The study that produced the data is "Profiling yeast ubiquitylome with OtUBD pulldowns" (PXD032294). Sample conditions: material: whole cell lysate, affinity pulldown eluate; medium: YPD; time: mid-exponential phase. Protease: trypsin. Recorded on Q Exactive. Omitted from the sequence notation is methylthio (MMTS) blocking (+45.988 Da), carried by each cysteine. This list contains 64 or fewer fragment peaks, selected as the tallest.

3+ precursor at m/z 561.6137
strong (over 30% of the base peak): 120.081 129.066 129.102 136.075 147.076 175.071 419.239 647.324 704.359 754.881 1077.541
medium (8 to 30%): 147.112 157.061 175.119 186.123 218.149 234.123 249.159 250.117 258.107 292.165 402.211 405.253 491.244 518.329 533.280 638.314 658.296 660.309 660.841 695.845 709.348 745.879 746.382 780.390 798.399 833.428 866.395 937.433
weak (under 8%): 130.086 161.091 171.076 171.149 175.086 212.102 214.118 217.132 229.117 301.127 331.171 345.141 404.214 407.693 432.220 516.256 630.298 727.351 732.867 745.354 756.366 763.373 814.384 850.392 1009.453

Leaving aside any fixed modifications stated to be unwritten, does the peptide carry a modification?
Nope.

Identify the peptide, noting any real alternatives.
SSTSSRPFSVNNPFR
P(correct): 0.99

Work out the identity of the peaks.
- 120.081: Imm-F
- 147.076: a2
- 157.061: b2-H2O
- 175.071: b2
- 175.119: y1
- 186.123: internal VN-CO
- 212.102: internal NP
- 214.118: internal VN
- 258.107: b3-H2O
- 331.171: internal SSR
- 345.141: b4-H2O
- 402.211: y3-NH3
- 419.239: y3
- 432.220: internal TSSR
- 516.256: y4-NH3
- 533.280: y4
- 630.298: y5-NH3
- 647.324: y5
- 660.841: y11++
- 695.845: y12-NH3++
- 704.359: y12++
- 745.879: y13-H2O++
- 754.881: y13++
- 798.399: y14++
- 833.428: y7
- 937.433: b9
- 1077.541: y9

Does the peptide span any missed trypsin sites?
It has none.

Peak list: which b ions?
b2 and b9.